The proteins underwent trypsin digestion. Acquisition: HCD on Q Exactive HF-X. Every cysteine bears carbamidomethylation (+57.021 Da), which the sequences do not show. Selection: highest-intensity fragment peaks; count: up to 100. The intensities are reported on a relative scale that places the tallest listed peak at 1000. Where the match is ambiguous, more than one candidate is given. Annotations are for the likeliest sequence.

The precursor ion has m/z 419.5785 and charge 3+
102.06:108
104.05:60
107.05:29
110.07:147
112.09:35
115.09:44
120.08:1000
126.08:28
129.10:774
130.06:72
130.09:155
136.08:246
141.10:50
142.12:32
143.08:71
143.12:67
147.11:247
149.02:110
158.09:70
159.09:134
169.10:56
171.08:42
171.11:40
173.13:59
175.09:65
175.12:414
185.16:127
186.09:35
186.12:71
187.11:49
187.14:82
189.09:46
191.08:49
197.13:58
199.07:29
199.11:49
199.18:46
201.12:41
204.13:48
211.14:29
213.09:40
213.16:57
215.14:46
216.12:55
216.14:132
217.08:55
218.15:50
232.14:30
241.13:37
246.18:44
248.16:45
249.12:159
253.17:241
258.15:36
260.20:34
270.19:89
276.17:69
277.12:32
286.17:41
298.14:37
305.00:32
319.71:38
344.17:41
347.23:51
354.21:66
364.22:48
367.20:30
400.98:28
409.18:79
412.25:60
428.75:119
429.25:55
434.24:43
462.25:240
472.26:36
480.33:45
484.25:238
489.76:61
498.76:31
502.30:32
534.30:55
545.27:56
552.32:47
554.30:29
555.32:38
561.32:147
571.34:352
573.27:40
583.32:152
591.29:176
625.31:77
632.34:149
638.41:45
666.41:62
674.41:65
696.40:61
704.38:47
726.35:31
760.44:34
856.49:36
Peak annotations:
* 129.10 = y1-H2O
* 147.11 = y1
* 462.25 = y4
* 484.25 = b4
* 130.09 = y1-NH3
* 583.32 = b5
* 561.32 = y5
* 102.06 = imm E
* 674.41 = y6
* 696.40 = b6
* 347.23 = y3
* 246.18 = y2
* 555.32 = a5
* 241.13 = b2-NH3
* 258.15 = b2
* 112.09 = imm R-NH3
Possible peptides:
#1 TRPEVLVDTVK [99%]
Modified residues: none; Monoisotopic mass: 1255.7136 Da; Precursor mass error: +0.1 ppm; Explained intensity: 26%; Bond coverage: 8 of 10; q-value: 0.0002; Precursor neutral mass: 1255.714 Da; Order not fixed by the main ion series: T1-R2, P3-E4